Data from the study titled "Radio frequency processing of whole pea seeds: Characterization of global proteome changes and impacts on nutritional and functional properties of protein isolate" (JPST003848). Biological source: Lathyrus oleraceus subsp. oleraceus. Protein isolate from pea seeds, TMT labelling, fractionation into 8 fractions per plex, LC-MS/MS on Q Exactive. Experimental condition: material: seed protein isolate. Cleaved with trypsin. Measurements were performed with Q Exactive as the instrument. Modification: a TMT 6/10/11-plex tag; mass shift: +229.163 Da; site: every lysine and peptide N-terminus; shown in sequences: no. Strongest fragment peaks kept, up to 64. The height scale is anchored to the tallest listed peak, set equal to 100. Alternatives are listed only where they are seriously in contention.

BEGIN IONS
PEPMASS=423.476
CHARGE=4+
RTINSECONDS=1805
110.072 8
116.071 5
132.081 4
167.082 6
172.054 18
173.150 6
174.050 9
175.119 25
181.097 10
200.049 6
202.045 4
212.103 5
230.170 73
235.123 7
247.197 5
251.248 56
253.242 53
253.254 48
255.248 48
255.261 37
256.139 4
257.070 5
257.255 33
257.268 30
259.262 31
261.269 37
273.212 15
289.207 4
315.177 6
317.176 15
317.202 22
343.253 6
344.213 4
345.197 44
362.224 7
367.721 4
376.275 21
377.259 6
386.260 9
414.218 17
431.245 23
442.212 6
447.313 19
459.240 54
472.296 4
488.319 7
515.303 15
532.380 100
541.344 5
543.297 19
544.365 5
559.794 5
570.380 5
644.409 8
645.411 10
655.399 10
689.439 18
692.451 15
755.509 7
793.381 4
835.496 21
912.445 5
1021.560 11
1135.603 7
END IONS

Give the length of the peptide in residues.
A total of 10 residues.

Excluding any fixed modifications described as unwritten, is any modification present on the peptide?
None.

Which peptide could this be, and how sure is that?
DNPNWTSDKR
Confidence: 90%

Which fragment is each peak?
175.119 y1
230.170 intact tag
317.202 a1
345.197 b1
367.721 y4++
431.245 a2
442.212 b2-NH3
459.240 b2
532.380 y2
559.794 y7-NH3++
1021.560 y6
1135.603 y7

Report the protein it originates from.
Seed linoleate 9S-lipoxygenase-3 (LOX1.3, P09918, Pisum sativum), residues 791 to 800 (shared; other genes: 2).

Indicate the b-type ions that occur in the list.
b1 and b2.

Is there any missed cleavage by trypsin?
1, namely after K9.

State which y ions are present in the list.
y1, y2, y4, y6 and y7.